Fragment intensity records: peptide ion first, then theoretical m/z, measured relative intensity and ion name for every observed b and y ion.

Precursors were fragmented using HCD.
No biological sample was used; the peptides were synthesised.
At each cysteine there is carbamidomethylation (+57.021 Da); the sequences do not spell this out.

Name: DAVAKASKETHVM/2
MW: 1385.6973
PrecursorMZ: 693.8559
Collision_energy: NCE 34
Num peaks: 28
150.058 5 y1
187.071 59 b2
249.127 14 y2
286.140 100 b3
357.177 28 b4
386.186 22 y3
451.724 1 y8++
485.272 4 b5
487.233 14 y4
515.771 16 y9++
551.290 25 y10++
556.309 30 b6
569.796 58 b11++
600.824 13 y11++
616.276 6 y5
619.330 62 b12++
636.342 11 y12++
643.341 5 b7
744.371 5 y6
771.436 3 b8
831.403 18 y7
900.479 4 b9
902.440 34 y8
1001.526 4 b10
1030.535 17 y9
1101.572 17 y10
1138.585 3 b11
1200.641 1 y11

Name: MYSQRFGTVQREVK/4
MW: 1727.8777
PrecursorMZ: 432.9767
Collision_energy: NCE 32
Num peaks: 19
147.113 35 y1
246.181 29 y2
295.111 3 b2
375.224 2 y3
379.730 5 y6++
449.921 4 y11+++
458.764 3 y8++
478.932 57 y12+++
532.298 6 y9++
533.286 44 y13+++
610.349 14 y10++
659.383 24 y5
674.378 29 y11++
677.838 7 b11++
717.894 100 y12++
758.452 11 y6
859.500 2 y7
916.521 5 y8
1063.589 3 y9

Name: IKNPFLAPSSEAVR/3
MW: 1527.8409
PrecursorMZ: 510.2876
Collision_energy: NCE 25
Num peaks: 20
175.119 2 y1
242.186 2 b2
300.679 2 b5++
345.224 4 y3
356.229 2 b3
357.221 5 b6++
373.196 100 y7++
392.739 5 b7++
408.714 12 y8++
474.267 3 y4
561.299 11 y5
600.350 6 b5
628.338 3 b12++
648.331 17 y6
708.386 2 y13++
713.434 9 b6
745.384 56 y7
784.472 19 b7
816.421 8 y8
929.505 2 y9

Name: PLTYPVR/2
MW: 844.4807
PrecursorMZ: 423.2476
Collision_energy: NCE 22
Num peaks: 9
175.119 3 y1
211.144 33 b2
312.192 9 b3
371.240 13 y3
374.721 1 y6++
475.255 2 b4
534.303 16 y4
635.351 100 y5
748.435 25 y6

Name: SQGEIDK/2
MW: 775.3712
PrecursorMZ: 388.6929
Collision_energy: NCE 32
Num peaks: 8
147.113 47 y1
216.098 35 b2
262.140 100 y2
273.119 4 b3
375.224 49 y3
504.266 5 y4
561.288 96 y5
689.346 2 y6

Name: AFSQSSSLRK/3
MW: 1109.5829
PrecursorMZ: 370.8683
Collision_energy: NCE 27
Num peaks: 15
147.113 2 y1
219.113 15 b2
252.169 1 y4++
295.685 2 y5++
303.214 3 y2
339.201 8 y6++
403.230 10 y7++
416.298 5 y3
446.746 73 y8++
503.330 15 y4
520.280 21 y9++
590.362 26 y5
677.394 100 y6
805.453 6 y7
892.485 4 y8

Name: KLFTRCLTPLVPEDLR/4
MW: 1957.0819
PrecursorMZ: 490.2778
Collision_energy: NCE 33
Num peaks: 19
175.119 12 y1
242.186 2 b2
288.203 64 y2
315.166 100 y5++
340.860 3 b8+++
403.230 14 y3
403.721 1 b6++
460.263 4 b7++
490.270 12 y12+++
510.787 37 b8++
532.273 21 y4
559.313 26 b9++
595.331 1 b15+++
615.855 45 b10++
629.325 87 y5
665.389 4 b11++
728.394 2 y6
919.518 1 b7
1020.566 4 b8

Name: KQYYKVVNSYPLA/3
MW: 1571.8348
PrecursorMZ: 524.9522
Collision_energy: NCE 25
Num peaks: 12
203.139 5 y2
257.161 1 b2
300.192 8 y3
420.224 4 b3
512.285 2 b8++
555.801 35 b9++
583.287 7 b4
637.332 100 b10++
658.848 4 y11++
685.859 19 b11++
742.401 25 b12++
909.519 1 b7

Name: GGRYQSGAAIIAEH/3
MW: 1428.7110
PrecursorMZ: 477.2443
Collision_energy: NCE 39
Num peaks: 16
115.050 1 b2
156.077 100 y1
235.124 1 y4++
271.151 13 b3
285.119 23 y2
356.156 38 y3
389.186 3 b8++
434.215 5 b4
469.241 32 y4
562.273 9 b5
582.325 8 y5
649.305 4 b6
653.362 3 y6
706.327 18 b7
777.364 19 b8
848.401 15 b9

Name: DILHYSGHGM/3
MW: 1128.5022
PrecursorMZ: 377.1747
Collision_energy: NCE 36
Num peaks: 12
150.058 31 y1
207.080 17 y2
229.118 8 b2
240.134 2 b4++
326.131 2 y6++
344.139 27 y3
394.661 100 y7++
401.160 13 y4
451.203 26 y8++
488.192 24 y5
651.255 50 y6
788.314 6 y7